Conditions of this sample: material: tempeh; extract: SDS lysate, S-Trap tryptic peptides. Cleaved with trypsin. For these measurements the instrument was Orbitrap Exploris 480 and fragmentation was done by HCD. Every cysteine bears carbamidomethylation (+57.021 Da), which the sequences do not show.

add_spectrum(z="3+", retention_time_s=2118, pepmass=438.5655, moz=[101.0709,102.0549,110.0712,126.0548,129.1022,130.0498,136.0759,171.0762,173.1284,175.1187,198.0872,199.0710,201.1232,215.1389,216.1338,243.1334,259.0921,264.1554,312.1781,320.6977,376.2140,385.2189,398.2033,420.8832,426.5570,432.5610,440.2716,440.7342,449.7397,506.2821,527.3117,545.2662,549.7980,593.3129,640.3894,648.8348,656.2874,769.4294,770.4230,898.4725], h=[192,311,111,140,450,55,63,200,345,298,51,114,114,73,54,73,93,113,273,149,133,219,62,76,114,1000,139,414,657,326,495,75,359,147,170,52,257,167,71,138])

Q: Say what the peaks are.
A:
175.12 → y1
312.18 → y2
440.27 → y3
264.16 → y4^2+
640.39 → y5
320.70 → y5^2+
769.43 → y6
385.22 → y6^2+
898.47 → y7
449.74 → y7^2+
506.28 → y8^2+
549.80 → y9^2+
593.31 → y10^2+
376.21 → y6-H2O^2+
440.73 → y7-H2O^2+
198.09 → b2-H2O
199.07 → b2-NH3
398.20 → b4-H2O
656.29 → b6-H2O
101.07 → a1
432.56 → prec-H2O^3+
173.13 → int SL-CO
201.12 → int SL
215.14 → int LE-CO
216.13 → int SK
243.13 → int LE
259.09 → int EE
102.05 → Imm-E
110.07 → Imm-H

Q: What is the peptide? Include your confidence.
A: QSSLEEISKHR [0.99]

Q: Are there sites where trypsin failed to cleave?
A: 1 (after K9).

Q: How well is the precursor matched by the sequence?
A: The calculated m/z is 438.5651, so the error is +0.9 ppm.

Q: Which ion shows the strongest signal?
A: m/z 432.5610 is due to prec-H2O^3+, that is, the whole peptide after loss of water.

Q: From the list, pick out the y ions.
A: y1, y2, y3, y4, y5, y6, y7, y8, y9 and y10.